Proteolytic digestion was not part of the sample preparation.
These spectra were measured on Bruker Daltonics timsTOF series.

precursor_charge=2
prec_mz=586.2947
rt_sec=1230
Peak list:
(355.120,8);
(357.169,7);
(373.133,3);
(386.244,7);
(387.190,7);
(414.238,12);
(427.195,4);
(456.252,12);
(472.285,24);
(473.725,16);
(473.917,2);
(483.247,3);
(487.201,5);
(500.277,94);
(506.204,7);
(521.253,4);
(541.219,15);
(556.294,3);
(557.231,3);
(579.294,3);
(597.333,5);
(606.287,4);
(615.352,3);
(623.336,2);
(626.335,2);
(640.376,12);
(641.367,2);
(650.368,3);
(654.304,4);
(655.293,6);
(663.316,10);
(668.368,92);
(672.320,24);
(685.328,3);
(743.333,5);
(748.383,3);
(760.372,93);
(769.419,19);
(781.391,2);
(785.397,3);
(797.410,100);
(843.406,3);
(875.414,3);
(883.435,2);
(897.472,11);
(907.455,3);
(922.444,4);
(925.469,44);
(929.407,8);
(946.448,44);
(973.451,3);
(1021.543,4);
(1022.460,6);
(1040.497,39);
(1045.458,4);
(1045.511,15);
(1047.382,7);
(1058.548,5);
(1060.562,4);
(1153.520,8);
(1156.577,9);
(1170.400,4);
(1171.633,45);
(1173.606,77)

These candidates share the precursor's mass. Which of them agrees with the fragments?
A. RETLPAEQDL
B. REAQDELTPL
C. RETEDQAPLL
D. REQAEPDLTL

A: RETLPAEQDL.

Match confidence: very strong, 99%
Ion assignments:
672.32 → y6
785.40 → y7
387.19 → b3
500.28 → b4
597.33 → b5
668.37 → b6
797.41 → b7
925.47 → b8
1040.50 → b9
357.17 → y3-H2O
487.20 → y4-NH3
654.30 → y6-H2O
655.29 → y6-NH3
483.25 → b4-NH3
650.37 → b6-H2O
907.46 → b8-H2O
472.29 → a4
640.38 → a6
769.42 → a7
897.47 → a8
355.12 → int EQD-H2O
373.13 → int EQD
541.22 → int PAEQD